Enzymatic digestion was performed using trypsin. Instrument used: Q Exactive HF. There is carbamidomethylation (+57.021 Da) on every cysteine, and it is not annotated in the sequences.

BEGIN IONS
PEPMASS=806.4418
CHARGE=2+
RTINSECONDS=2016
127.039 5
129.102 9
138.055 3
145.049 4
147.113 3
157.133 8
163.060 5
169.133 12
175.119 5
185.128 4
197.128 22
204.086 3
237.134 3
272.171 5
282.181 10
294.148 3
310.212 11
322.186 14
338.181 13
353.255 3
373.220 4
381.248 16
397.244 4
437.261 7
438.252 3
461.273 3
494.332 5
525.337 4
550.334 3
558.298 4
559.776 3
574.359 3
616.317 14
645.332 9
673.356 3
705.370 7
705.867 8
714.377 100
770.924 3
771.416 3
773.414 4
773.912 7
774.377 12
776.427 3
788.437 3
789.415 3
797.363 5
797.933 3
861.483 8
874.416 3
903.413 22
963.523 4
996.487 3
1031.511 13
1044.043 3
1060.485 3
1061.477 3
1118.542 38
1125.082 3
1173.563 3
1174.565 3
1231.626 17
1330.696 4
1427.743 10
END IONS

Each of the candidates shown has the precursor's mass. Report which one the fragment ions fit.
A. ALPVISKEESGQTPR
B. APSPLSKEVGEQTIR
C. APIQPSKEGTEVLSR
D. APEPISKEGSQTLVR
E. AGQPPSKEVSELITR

Answer: A, ALPVISKEESGQTPR. Counting the matched b and y ions gives 20 for A, 2 for B, 4 for C, 3 for D and 2 for E.

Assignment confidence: near certain
Peak labels: y1 at 175.119, y2 at 272.171, y3 at 373.220, y5 at 558.298, y6 at 645.332, y7 at 774.377, y8 at 903.413, y9 at 1031.511, y10 at 1118.542, y10++ at 559.776, y11 at 1231.626, y11++ at 616.317, y12 at 1330.696, y13 at 1427.743, y13++ at 714.377, y14++ at 770.924, b2 at 185.128, b3 at 282.181, b4 at 381.248, b5 at 494.332, y13-H2O++ at 705.370, y13-NH3++ at 705.867, a2 at 157.133, a4 at 353.255, int. PV-CO at 169.133, int. PV at 197.128, int. LPV at 310.212, int. PVIS at 397.244, int. PVISK at 525.337